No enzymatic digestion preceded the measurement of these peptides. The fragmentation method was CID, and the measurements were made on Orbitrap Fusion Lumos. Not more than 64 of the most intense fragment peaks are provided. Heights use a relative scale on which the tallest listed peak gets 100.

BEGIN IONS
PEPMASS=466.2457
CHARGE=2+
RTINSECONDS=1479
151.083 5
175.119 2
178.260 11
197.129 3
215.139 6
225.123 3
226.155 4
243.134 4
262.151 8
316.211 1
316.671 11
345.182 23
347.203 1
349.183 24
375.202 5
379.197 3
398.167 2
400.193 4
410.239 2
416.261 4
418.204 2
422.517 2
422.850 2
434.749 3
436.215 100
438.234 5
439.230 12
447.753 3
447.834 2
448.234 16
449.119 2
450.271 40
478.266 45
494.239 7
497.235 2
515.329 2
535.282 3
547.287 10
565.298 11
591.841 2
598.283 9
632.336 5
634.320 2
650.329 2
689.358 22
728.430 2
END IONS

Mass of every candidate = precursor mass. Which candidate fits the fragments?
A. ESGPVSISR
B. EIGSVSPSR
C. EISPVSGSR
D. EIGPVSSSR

Candidate D. The counts of b and y ions that match are 2 for A, 7 for B, 5 for C and 10 for D.

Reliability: 99%
Assignments: 436.215: y4 | 478.266: b5-18 | 349.183: y3 | 345.182: y7^2 | 689.358: y7 | 316.671: y6^2 | 565.298: b6-18 | 262.151: y2 | 215.139: a2 | 632.336: y6 | 243.134: b2 | 197.129: int PV | 225.123: b2-18 | 535.282: y5 | 379.197: b4-18 | 175.119: y1 | 418.204: y4-18